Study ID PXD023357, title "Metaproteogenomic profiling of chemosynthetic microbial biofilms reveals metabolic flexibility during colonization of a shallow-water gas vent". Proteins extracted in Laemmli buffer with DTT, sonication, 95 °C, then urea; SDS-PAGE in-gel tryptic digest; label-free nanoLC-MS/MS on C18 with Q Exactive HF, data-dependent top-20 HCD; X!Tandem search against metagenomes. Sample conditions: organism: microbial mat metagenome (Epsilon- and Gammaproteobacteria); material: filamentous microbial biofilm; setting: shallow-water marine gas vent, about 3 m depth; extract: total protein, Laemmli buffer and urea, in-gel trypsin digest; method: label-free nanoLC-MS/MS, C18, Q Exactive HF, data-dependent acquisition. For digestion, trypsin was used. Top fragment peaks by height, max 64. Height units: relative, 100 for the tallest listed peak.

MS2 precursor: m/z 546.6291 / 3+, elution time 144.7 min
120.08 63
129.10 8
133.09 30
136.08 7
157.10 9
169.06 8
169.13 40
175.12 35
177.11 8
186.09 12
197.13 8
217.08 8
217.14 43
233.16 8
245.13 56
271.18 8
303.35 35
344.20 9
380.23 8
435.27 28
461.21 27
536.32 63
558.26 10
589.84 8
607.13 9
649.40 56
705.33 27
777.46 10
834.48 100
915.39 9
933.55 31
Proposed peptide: IMTDPFVGQLTFIR
Match probability: 99%
Also possible: -
Modified residues: none; Error: +0.5 ppm; Bonds covered: 10 of 13; Measured neutral mass: 1636.865 Da
Fragment ions:
120.08 → imm(F)
129.10 → int VG-CO
157.10 → int VG
175.12 → y1
186.09 → int GQ
217.08 → int TD
217.14 → a2
245.13 → b2
271.18 → y2-NH3
344.20 → int PFV
380.23 → y6-H2O^2+
435.27 → y3
461.21 → b4
536.32 → y4
558.26 → b5
649.40 → y5
705.33 → b6
777.46 → y6
834.48 → y7
933.55 → y8